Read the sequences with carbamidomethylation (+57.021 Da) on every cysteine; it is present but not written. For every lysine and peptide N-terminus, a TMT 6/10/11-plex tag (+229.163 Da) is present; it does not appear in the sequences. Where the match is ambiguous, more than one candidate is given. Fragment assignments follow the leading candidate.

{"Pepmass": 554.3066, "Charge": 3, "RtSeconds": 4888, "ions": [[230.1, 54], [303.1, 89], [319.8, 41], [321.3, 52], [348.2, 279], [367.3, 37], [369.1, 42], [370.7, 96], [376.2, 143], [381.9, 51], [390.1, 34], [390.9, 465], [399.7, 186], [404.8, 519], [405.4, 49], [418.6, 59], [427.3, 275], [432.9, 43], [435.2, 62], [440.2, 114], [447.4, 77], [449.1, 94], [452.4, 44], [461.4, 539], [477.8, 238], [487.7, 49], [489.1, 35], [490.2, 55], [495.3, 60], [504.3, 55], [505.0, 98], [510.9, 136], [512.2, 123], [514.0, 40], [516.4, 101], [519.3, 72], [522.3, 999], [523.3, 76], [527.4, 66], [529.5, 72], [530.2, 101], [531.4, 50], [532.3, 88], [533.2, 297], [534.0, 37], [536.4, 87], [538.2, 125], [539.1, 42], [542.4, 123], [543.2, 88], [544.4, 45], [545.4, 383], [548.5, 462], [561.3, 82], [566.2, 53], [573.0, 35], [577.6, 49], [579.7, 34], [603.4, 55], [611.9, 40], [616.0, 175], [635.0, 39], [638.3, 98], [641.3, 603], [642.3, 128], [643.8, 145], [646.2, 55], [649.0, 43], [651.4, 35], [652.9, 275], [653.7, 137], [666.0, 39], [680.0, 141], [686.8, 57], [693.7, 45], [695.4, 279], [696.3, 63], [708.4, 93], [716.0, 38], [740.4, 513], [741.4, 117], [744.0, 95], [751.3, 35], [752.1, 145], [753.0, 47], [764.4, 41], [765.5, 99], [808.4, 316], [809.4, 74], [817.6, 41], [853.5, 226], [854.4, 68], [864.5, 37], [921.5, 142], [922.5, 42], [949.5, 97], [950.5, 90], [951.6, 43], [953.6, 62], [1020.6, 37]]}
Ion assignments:
303.1: y3
440.2: y4
641.3: y6
740.4: y7
370.7: y7^2+
853.5: y8
427.3: y8^2+
512.2: y10^2+
367.3: b1
638.3: b4
695.4: b5
348.2: b5^2+
808.4: b6
404.8: b6^2+
921.5: b7
461.4: b7^2+
1020.6: b8
510.9: b8^2+
680.0: b11^2+
708.4: b12^2+
744.0: b13^2+
949.5: y9-NH3
545.4: b9-H2O^2+
495.3: a3
548.5: precursor-H2O^3+
642.3: y6 isotope
696.3: b5 isotope
741.4: y7 isotope
809.4: b6 isotope
854.4: y8 isotope
922.5: b7 isotope
Peptide call: HGVDGILVSNHGAR
P(correct): 0.99
PTMs: only the fixed ones | Monoisotopic mass: 1659.9008 Da | Precursor error: -1.7 ppm | Intensity explained: 49% | Bonds covered: 10 of 13 | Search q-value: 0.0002 | Protein's organism: Rattus norvegicus | Residues the ladder does not order: G2-D4, S9-N10

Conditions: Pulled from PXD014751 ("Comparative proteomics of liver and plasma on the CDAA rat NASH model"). The material is from Rattus norvegicus. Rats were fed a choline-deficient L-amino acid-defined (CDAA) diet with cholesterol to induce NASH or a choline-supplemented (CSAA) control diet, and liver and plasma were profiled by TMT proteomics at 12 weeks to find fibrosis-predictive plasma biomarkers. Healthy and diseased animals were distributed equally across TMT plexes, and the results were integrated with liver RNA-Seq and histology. Conditions of this sample: strain: Han Wistar (RjHan:WI); time: 12 weeks on diet; diet: CDAA and CSAA animals mixed in one TMT plex. Proteolytic enzyme: trypsin. Setup: Orbitrap Fusion Lumos, CID. Fragment masses are of low resolution, good to about 0.5 m/z.